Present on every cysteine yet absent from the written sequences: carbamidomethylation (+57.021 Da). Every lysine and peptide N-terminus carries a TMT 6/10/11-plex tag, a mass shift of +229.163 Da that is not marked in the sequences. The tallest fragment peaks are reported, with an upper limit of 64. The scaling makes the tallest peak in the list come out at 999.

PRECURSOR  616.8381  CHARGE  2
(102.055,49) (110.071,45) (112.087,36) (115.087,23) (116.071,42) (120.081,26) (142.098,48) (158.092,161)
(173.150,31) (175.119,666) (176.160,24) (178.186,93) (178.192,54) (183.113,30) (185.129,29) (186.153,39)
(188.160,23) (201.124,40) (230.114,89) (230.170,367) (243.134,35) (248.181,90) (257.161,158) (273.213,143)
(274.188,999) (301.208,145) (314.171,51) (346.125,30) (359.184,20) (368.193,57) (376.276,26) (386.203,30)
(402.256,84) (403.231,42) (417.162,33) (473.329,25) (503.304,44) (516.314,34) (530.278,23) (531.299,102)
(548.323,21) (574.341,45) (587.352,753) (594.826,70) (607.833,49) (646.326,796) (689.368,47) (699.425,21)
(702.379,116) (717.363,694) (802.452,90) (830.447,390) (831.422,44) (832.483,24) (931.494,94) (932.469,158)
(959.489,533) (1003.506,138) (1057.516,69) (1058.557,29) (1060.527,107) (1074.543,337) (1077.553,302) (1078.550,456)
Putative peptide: ATEDALEVR (99%)
Mods: only the fixed ones | Elemental formula: C49[13C]4H90N13[15N]O19 | Error: +0.4 ppm | Explained intensity: 74% | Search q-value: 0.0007 | Neutral mass: 1231.662 Da | Stretches of unproven order: none
Matched peaks:
(102.055,49) [immonium E] (110.071,45) [?] (112.087,36) [immonium R-NH3] (115.087,23) [?] (116.071,42) [?] (120.081,26) [?] (142.098,48) [?] (158.092,161) [y1-NH3]
(173.150,31) [?] (175.119,666) [y1] (176.160,24) [?] (178.186,93) [?] (178.192,54) [?] (183.113,30) [?] (185.129,29) [AL internal] (186.153,39) [?]
(188.160,23) [?] (201.124,40) [?] (230.114,89) [?] (230.170,367) [cleaved tag] (243.134,35) [LE internal] (248.181,90) [?] (257.161,158) [y2-NH3] (273.213,143) [a1]
(274.188,999) [y2] (301.208,145) [b1] (314.171,51) [ALE internal] (346.125,30) [TED internal] (359.184,20) [?] (368.193,57) [?] (376.276,26) [?] (386.203,30) [y3-NH3]
(402.256,84) [b2] (403.231,42) [y3] (417.162,33) [TEDA internal] (473.329,25) [?] (503.304,44) [a3] (516.314,34) [y4] (530.278,23) [?] (531.299,102) [b3]
(548.323,21) [?] (574.341,45) [?] (587.352,753) [y5] (594.826,70) [?] (607.833,49) [precursor-H2O++] (646.326,796) [b4] (689.368,47) [a5] (699.425,21) [?]
(702.379,116) [y6] (717.363,694) [b5] (802.452,90) [a6] (830.447,390) [b6] (831.422,44) [y7] (832.483,24) [?] (931.494,94) [a7] (932.469,158) [y8]
(959.489,533) [b7] (1003.506,138) [?] (1057.516,69) [?] (1058.557,29) [b8] (1060.527,107) [?] (1074.543,337) [?] (1077.553,302) [?] (1078.550,456) [?]

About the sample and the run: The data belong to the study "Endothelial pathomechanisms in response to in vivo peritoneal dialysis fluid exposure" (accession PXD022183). The sample was prepared from Homo sapiens. Protein digestion was performed with trypsin. These are HCD spectra acquired on Q Exactive.